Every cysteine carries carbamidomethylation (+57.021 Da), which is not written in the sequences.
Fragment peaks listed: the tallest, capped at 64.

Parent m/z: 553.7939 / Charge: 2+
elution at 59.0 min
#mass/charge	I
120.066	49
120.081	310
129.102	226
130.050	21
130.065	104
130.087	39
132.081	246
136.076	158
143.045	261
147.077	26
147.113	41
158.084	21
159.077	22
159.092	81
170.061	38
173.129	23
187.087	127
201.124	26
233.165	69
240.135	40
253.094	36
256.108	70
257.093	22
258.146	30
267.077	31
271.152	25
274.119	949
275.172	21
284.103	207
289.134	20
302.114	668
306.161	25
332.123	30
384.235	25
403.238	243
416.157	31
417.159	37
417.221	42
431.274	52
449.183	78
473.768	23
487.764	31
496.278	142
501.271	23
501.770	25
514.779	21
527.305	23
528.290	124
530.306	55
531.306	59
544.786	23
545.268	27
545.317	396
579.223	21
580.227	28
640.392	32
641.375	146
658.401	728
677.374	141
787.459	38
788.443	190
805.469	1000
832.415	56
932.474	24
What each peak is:
147.113 y1 +K
275.172 y2 +Q
431.274 y3 +R
545.317 y4 +N
658.401 y5 +L
805.469 y6 +F
403.238 y6^2
496.278 y7^2 +W
302.114 b2 +DW
449.183 b3 +F
832.415 b6 +LNR
129.102 y1-H2O
130.087 y1-NH3
258.146 y2-NH3
527.305 y4-H2O
528.290 y4-NH3
641.375 y5-NH3
788.443 y6-NH3
487.764 y7-NH3^2
284.103 b2-H2O
274.119 a2
544.786 prec-H2O^2
271.152 int NR
384.235 int LNR
531.306 int FLNR
120.081 immonium F
159.092 immonium W
Possible sequences:
#1 DWFLNRQK	near certain, 99%
Modifications: none; Monoisotopic mass: 1105.5669 Da; Precursor mass error: +5.8 ppm; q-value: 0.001; Protein match: Small ribosomal subunit protein uS13 (LOC113493481, A0A2H4WW82); Precursor neutral mass: 1105.573 Da

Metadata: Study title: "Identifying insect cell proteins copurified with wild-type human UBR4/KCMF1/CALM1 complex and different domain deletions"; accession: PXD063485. The analysed material came from Trichoplusia ni. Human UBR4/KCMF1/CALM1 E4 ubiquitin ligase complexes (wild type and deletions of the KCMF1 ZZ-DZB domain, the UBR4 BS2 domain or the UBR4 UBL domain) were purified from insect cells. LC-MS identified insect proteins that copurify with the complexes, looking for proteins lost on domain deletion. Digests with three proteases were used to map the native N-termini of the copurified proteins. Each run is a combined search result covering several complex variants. Experimental condition: strain: High Five cells; material: purified recombinant human UBR4/KCMF1/CALM1 complex with copurified insect proteins; extract: HisTrap affinity and size-exclusion purification. Digestion enzyme: Asp-N. Mass spectrometer Orbitrap Exploris 480, fragmentation HCD.